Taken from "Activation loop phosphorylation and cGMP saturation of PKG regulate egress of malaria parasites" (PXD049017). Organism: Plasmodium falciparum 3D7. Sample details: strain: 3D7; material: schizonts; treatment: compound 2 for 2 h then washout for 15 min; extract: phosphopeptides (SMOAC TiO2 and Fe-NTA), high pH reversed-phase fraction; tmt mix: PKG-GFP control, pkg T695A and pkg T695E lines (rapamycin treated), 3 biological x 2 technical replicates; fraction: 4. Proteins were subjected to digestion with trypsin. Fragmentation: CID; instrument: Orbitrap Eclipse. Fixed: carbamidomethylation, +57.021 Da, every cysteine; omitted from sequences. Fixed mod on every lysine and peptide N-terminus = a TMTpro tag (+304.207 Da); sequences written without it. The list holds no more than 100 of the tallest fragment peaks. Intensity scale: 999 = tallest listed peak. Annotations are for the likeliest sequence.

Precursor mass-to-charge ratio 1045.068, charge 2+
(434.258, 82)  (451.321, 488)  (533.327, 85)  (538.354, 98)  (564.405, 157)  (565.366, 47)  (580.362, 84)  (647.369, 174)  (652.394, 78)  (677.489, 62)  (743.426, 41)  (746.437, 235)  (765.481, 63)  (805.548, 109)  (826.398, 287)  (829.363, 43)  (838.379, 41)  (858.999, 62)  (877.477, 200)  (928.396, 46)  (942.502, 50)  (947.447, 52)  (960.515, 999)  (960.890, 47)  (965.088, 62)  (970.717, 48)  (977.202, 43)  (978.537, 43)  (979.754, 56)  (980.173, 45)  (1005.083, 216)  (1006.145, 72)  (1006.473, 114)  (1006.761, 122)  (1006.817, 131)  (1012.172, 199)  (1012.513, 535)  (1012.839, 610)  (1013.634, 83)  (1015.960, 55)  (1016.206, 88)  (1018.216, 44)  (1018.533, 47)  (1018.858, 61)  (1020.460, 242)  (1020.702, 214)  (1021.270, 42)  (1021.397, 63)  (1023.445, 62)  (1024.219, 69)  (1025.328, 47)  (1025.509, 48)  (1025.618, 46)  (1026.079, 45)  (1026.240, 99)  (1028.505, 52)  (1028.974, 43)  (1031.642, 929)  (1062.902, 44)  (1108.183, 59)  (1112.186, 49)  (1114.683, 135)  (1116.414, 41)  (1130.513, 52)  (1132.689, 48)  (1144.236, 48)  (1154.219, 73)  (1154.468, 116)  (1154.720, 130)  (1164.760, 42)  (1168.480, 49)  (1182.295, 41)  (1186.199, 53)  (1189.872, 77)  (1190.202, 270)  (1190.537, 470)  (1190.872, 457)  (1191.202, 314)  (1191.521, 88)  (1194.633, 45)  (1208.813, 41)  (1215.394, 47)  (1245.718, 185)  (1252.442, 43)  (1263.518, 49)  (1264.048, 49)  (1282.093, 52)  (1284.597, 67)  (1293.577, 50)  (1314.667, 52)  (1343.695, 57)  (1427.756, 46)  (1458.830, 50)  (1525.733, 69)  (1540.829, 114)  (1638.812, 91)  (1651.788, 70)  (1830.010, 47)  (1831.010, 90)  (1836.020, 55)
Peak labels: 451.321 [y1 +K], 564.405 [y2 +L], 677.489 [y3 +I], 805.548 [y4 +Q], 1031.642 [y6 +PE], 1343.695 [y8 +MT[Phospho]], 434.258 [b1 +E], 533.327 [b2 +V], 647.369 [b3 +N], 746.437 [b4 +V], 877.477 [b5 +M], 1284.597 [b8 +T[Phospho]PE], 1525.733 [b10 +QI], 1638.812 [b11 +L], 1013.634 [y6-H2O], 1114.683 [y7-H3PO4], 1245.718 [y8-H3PO4], 1458.830 [y10-H3PO4], 960.515 [b6-H3PO4], 1314.667 [b9-H3PO4], 1427.756 [b10-H3PO4], 1540.829 [b11-H3PO4]
Proposed peptides:
1. EVNVMT[Phospho]PEQILK (secure, 99%)
Calculated monoisotopic mass: 2088.1187 Da | Bonds covered: 10 of 11 | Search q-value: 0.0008 | Species: Plasmodium falciparum | Neutral mass: 2088.121 Da | Residues the ladder does not order: P7-E8